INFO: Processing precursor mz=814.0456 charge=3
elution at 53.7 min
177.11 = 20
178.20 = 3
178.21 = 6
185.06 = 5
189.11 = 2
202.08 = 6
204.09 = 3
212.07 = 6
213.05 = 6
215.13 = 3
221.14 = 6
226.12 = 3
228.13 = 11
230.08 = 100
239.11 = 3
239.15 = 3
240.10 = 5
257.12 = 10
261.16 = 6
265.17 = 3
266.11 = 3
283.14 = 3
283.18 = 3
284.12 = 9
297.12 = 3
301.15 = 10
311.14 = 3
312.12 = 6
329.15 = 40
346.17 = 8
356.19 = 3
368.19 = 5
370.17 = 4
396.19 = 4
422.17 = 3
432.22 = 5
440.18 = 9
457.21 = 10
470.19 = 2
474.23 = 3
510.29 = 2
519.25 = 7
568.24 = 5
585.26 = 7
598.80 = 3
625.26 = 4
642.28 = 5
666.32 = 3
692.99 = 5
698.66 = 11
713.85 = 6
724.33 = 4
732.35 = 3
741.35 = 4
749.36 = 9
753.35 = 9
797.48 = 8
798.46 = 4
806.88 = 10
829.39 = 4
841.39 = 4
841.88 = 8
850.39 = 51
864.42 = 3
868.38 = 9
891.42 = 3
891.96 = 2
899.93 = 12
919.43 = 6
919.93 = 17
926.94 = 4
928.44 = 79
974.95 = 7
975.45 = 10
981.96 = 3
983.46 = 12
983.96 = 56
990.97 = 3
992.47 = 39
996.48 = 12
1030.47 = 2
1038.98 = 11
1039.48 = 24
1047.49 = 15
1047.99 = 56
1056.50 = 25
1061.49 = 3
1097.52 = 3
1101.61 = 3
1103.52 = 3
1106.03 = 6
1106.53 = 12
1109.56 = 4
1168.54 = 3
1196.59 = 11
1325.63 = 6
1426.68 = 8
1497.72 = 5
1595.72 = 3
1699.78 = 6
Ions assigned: {"261.16": "y2 +KN", "432.22": "y4 +GN", "519.25": "y5 +S", "666.32": "y6 +F", "753.35": "y7 +S", "868.38": "y8 +D", "996.48": "y9 +K", "1109.56": "y10 +I", "1196.59": "y11 +S", "598.80": "y11++", "1325.63": "y12 +E", "1426.68": "y13 +T", "713.85": "y13++", "1497.72": "y14 +A", "749.36": "y14++", "806.88": "y15++ +D", "1699.78": "y16 +S", "850.39": "y16++", "899.93": "y17++ +V", "928.44": "y18++ +G", "992.47": "y19++ +Q", "1056.50": "y20++ +Q", "1106.03": "y21++ +V", "230.08": "b2 +DN", "329.15": "b3 +V", "457.21": "b4 +Q", "585.26": "b5 +Q", "642.28": "b6 +G", "741.35": "b7 +V", "1595.72": "y15-NH3", "841.39": "y16-H2O++", "841.88": "y16-NH3++", "891.42": "y17-NH3++", "919.43": "y18-H2O++", "919.93": "y18-NH3++", "983.46": "y19-H2O++", "983.96": "y19-NH3++", "1047.49": "y20-H2O++", "1047.99": "y20-NH3++", "1097.52": "y21-NH3++", "212.07": "b2-H2O", "213.05": "b2-NH3", "311.14": "b3-H2O", "312.12": "b3-NH3", "440.18": "b4-NH3", "568.24": "b5-NH3", "625.26": "b6-NH3", "724.33": "b7-NH3", "202.08": "a2", "301.15": "a3", "228.13": "internal-VQ", "257.12": "internal-QQ", "356.19": "internal-VQQ", "1106.53": "y21++ M+1"}
Sequences that fit: {"DNVQQGVSDATESIKDSFSGNKN": 0.99}
Modifications: none | Elemental formula: C99H158N30O42 | Explained intensity: 77% | Cleavages seen: 19 of 22 | Protein match: Uncharacterized protein (LOC112295848, A0A2K1IWY2) | Location: 179-201 | Protein's organism: Physcomitrium patens | Observed mass: 2439.115 Da | Stretches of unproven order: D1-N2, G20-N21, K22-N23

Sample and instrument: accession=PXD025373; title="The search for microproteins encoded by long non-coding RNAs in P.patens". Material from Physcomitrium patens was analysed. Experimental condition: material: gametophore; extract: endogenous peptides. Digestion protocol: none (no protease). MS2 spectra: HCD, acquired on Q Exactive HF.